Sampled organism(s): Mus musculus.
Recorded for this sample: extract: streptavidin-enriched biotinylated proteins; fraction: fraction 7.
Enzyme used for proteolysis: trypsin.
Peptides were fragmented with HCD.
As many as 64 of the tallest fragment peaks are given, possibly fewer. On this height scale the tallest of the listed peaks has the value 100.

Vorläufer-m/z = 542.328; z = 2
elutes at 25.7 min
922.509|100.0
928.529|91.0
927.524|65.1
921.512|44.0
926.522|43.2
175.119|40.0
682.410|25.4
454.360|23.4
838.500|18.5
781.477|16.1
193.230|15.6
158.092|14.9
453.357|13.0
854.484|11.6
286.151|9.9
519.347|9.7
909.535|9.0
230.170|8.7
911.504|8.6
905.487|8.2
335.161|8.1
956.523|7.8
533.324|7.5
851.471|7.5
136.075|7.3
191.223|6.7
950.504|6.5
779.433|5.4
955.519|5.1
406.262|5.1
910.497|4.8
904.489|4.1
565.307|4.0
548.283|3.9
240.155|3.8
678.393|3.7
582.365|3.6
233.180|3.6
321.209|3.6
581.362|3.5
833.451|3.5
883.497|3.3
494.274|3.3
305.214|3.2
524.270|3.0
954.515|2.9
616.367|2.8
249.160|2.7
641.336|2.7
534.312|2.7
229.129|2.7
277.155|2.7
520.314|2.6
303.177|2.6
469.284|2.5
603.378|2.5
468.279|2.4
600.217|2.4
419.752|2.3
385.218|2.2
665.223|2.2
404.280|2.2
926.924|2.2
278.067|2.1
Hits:
  (+304.21)-TLYVGAR (0.98)
Chemical formula: C43[13C]7H83N11[15N]2O13
Calculated monoisotopic mass: 1082.6409 Da
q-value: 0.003
Peak labels: 136.075 (imm. Y), 158.092 (y1-NH3), 175.119 (y1), 229.129 (y2-NH3), 286.151 (y3-NH3), 303.177 (y3), 305.214 (intact tag), 385.218 (y4-NH3), 406.262 (b1), 519.347 (b2), 533.324 (p-H2O^2+), 548.283 (y5-NH3), 565.307 (y5), 678.393 (y6), 682.410 (b3), 781.477 (b4), 838.500 (b5), 909.535 (b6)